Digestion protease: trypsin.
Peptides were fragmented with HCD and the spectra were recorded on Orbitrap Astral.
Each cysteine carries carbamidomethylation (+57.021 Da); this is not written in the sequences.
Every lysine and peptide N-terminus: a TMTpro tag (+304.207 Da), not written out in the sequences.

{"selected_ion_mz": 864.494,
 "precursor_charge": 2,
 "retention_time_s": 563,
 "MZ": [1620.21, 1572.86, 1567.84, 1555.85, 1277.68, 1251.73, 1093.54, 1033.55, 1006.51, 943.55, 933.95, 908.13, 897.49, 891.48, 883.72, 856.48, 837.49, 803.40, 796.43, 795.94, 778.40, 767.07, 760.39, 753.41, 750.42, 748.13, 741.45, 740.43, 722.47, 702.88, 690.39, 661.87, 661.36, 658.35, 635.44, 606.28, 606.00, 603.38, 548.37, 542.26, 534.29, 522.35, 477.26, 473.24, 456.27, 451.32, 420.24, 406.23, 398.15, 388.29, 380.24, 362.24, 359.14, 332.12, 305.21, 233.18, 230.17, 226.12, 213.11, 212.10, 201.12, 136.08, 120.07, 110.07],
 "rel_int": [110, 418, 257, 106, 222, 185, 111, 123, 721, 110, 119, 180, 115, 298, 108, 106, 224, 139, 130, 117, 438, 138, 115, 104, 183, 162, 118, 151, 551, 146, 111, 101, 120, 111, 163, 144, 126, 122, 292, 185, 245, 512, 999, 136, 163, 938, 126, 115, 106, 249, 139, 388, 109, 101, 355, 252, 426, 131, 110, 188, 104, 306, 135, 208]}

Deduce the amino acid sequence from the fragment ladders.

A neutral mass of 1726.973 Da follows from the precursor at m/z 864.494 with charge 2+.

y ions read from the C-terminal end; the starting point is water plus a proton (19.018):
y1 451.32: +432.30 = K(+304.21)
y2 522.35: +71.03 = A
y3 635.44: +113.09 = L/I
y4 722.47: +87.03 = S
y5 837.49: +115.02 = D
y? 1251.73: +414.24 = residues left unassigned
From the last y ion to the whole peptide (MH+): 476.25 = a gap consistent with D + G, after taking off the terminal +304.21

b series, N-terminal end first, starting from the mass of a proton (1.007):
b1 362.24: +361.23 = G with the terminal +304.21
b2 477.26: +115.02 = D
b3 534.29: +57.03 = G
b5 778.40: +244.11 = a gap consistent with F + P, or L/I + M
b6 891.48: +113.08 = L/I
b7 1006.51: +115.03 = D
b8 1093.54: +87.03 = S
b10 1277.68: +184.14 = a gap consistent with A + L/I
Beyond the last b ion, up to the whole peptide (MH+, less water): 432.29 = K(+304.21)

Reading, N- to C-terminus: GDG[244.11]LDSLAK (unresolved stretches are given as masses). I and L are not distinguished.

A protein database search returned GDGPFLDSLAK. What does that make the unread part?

244.11 Da is PF, whose residues add up to 244.121.
Its calculated mass is 1726.975 Da, and the precursor gives 1726.973.

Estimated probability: 99%
Ion assignments:
  451.32 y1
  522.35 y2
  635.44 y3
  722.47 y4
  837.49 y5
  1251.73 y9
  362.24 b1
  477.26 b2
  534.29 b3
  778.40 b5
  891.48 b6
  1006.51 b7
  1093.54 b8
  1277.68 b10
  760.39 b5-H2O
  201.12 internal SL
  473.24 internal PFLD
  305.21 tag ion